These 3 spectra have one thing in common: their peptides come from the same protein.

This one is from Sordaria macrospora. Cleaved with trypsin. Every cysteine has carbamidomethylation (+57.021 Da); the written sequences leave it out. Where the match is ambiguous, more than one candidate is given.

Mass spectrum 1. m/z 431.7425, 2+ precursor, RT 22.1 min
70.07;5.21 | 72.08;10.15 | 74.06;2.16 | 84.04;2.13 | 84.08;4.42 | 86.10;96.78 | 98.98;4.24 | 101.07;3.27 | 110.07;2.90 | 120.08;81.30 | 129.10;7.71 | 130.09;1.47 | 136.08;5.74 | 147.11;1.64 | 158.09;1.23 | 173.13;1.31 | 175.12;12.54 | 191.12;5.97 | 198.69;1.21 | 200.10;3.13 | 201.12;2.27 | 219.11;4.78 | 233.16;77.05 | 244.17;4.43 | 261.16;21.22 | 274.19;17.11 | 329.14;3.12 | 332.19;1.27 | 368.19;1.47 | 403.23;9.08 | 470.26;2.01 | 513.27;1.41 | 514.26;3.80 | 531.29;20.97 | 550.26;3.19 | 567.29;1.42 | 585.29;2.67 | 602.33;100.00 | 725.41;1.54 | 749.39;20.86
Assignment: LFAQEVR
Chance of being right: 99%
Peak identities:
m/z 72.08: immonium V
m/z 84.04: immonium E-H2O
m/z 86.10: immonium L/I
m/z 101.07: immonium Q
m/z 120.08: immonium F
m/z 158.09: y1-NH3
m/z 175.12: y1
m/z 191.12: FA-CO internal
m/z 200.10: AQ internal
m/z 219.11: FA internal
m/z 233.16: a2
m/z 261.16: b2
m/z 274.19: y2
m/z 329.14: AQE internal
m/z 332.19: b3
m/z 403.23: y3
m/z 513.27: y4-H2O
m/z 514.26: y4-NH3
m/z 531.29: y4
m/z 585.29: y5-NH3
m/z 602.33: y5
m/z 749.39: y6

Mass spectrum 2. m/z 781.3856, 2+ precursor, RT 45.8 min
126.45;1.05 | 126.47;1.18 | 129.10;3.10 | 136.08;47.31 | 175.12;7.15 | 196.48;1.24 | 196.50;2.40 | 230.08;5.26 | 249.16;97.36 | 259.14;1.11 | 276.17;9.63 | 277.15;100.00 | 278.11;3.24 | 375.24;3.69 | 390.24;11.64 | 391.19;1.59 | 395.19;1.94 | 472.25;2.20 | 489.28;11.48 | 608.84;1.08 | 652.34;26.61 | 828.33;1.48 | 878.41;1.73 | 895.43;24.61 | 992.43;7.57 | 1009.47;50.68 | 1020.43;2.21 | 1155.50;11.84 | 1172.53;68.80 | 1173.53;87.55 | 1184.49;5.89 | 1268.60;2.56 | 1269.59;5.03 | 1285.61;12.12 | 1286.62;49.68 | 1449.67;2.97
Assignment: LYIYNNEYNVTR
Chance of being right: 99%
Peak identities:
m/z 136.08: immonium Y
m/z 175.12: y1
m/z 249.16: a2
m/z 259.14: b2-H2O
m/z 276.17: y2
m/z 277.15: b2
m/z 278.11: YN internal
m/z 375.24: y3
m/z 390.24: b3
m/z 391.19: y6++
m/z 472.25: y4-NH3
m/z 489.28: y4
m/z 652.34: y5
m/z 878.41: y7-NH3
m/z 895.43: y7
m/z 1009.47: y8
m/z 1155.50: y9-NH3
m/z 1172.53: y9
m/z 1173.53: y9 isotope
m/z 1268.60: b10-H2O
m/z 1269.59: b10-NH3
m/z 1285.61: y10

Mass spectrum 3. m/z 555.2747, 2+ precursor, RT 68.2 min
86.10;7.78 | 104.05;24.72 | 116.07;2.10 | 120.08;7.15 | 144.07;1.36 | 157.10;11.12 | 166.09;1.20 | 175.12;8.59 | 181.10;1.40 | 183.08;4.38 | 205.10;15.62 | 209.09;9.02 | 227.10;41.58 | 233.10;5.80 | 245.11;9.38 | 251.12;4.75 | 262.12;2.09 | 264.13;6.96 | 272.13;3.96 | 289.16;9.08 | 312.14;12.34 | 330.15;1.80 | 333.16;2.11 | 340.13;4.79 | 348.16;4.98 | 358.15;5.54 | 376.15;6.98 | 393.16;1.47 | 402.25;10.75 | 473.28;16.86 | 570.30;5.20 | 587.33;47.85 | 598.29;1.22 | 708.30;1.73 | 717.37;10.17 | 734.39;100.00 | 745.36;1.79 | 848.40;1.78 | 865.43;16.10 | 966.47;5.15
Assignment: (ac)-TTMFNALNR
Chance of being right: 99%
Peak identities:
m/z 86.10: immonium L/I
m/z 104.05: immonium M
m/z 116.07: a1
m/z 120.08: immonium F
m/z 144.07: b1
m/z 175.12: y1
m/z 205.10: TM-CO internal
m/z 227.10: b2-H2O
m/z 233.10: TM internal
m/z 245.11: b2
m/z 262.12: FN internal
m/z 272.13: y2-NH3
m/z 289.16: y2
m/z 333.16: FNA internal
m/z 348.16: a3
m/z 358.15: b3-H2O
m/z 376.15: b3
m/z 393.16: MFN internal
m/z 402.25: y3
m/z 473.28: y4
m/z 570.30: y5-NH3
m/z 587.33: y5
m/z 708.30: b6
m/z 717.37: y6-NH3
m/z 734.39: y6
m/z 865.43: y7
m/z 966.47: y8

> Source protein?
PDZ GRASP-type domain-containing protein (SMACR_00391, A0A8S8ZN82).

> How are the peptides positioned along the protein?
TTMFNALNR (2-10), LFAQEVR (66-72), LYIYNNEYNVTR (172-183).

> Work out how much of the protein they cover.
28 out of 382 residues (7%).